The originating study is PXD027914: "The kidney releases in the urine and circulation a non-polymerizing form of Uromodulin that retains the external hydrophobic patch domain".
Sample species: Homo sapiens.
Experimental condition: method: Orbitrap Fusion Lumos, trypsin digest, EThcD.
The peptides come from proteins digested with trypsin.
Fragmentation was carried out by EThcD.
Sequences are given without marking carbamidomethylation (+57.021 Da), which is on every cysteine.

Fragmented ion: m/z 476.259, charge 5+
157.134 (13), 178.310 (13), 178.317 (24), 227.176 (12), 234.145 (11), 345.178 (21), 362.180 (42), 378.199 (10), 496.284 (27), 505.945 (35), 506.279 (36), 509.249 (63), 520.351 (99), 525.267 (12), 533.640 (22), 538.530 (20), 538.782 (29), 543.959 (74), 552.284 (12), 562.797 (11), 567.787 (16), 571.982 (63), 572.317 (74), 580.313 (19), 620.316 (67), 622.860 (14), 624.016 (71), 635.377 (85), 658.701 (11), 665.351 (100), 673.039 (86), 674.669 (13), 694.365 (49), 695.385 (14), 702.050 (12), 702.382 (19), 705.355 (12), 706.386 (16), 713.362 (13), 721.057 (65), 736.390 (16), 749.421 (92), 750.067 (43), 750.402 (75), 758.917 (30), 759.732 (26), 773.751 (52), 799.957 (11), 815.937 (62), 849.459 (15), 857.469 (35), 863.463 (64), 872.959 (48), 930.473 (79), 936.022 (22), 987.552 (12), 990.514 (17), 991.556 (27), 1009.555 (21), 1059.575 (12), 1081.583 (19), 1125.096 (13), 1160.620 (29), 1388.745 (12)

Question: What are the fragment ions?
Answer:
234.15 y2
378.20 y4
525.27 y5
362.18 z4
509.25 z5
665.35 z6
990.51 z9
567.79 z11^2
694.37 z13^2
505.95 z14^3
543.96 z15^3
620.32 z17^3
674.67 z18^3
227.18 b2
520.35 c4
635.38 c5
749.42 c6
863.46 c7
991.56 c8
496.28 c8^2
622.86 c10^2
799.96 c14^2
533.64 c14^3
857.47 c15^2
571.98 c15^3
624.02 c16^3
673.04 c17^3
702.05 c18^3
721.06 c19^3
750.07 c20^3
506.28 z14^3 M+1
572.32 c15^3 M+1
702.38 c18^3 M+1
750.40 c20^3 M+1

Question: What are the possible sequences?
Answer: LLIYDNNKRPSGIPDRFSGSK
Assignment confidence: 99%
Could also be: -

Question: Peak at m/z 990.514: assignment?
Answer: Peak at m/z 990.514, assigned z9: the last 9 residues (IPDRFSGSK), charge 1+.

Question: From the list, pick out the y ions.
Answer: y2, y4 and y5.